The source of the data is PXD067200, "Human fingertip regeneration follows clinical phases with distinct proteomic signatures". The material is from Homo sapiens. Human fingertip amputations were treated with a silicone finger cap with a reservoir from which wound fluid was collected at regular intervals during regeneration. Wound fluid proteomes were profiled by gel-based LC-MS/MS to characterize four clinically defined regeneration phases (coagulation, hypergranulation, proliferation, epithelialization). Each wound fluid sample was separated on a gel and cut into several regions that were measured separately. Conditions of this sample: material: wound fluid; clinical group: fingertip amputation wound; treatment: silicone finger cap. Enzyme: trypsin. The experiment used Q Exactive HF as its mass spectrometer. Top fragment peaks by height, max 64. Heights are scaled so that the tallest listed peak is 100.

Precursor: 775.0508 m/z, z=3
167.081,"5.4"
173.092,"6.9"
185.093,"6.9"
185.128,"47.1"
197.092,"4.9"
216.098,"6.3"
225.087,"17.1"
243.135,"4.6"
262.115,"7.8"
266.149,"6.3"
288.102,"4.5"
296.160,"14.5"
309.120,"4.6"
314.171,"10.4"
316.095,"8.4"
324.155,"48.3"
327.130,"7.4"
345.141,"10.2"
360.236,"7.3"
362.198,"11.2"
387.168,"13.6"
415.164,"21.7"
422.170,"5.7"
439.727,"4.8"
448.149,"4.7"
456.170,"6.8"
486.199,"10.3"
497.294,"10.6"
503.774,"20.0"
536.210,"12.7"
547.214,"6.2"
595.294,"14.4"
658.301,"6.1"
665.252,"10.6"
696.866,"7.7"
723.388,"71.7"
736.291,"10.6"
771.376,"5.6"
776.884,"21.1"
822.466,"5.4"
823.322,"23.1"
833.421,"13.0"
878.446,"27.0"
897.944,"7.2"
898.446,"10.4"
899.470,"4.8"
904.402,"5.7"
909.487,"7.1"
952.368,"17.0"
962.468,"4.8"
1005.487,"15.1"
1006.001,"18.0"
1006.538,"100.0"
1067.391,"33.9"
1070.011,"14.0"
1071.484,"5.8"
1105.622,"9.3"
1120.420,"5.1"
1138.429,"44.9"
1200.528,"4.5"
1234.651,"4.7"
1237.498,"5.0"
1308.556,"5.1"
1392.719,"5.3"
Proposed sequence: ALESQELC[+57.0215]GTEVPSVPEHGRK
Estimated probability: 0.99
Lower-ranked matches: none
Elemental formula: C97H159N29O35S
Calculated monoisotopic mass: 2322.1274 Da
Error: +1.4 ppm
Backbone bonds with an ion: 14 of 20
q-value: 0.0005
Peak identities: 167.081 = int. PS-H2O | 185.093 = int. PS | 185.128 = b(2)+ | 216.098 = int. SQ | 243.135 = int. LE | 296.160 = b(3)-H2O+ | 314.171 = b(3)+ | 327.130 = int. ESQ-H2O | 345.141 = int. ESQ | 360.236 = y(3)+ | 362.198 = y(6)++ | 448.149 = int. C[+57.0215]GTE | 497.294 = y(4)+ | 503.774 = y(9)++ | 658.301 = b(6)+ | 696.866 = y(13)++ | 723.388 = y(6)+ | 776.884 = y(14)++ | 822.466 = y(7)+ | 833.421 = y(15)++ | 897.944 = y(16)++ | 898.446 = y(16)++ isotope | 909.487 = y(8)+ | 1005.487 = y(18)++ | 1006.538 = y(9)+ | 1070.011 = y(19)++ | 1071.484 = b(10)-H2O+ | 1105.622 = y(10)+ | 1200.528 = b(11)-H2O+ | 1234.651 = y(11)+ | 1392.719 = y(13)+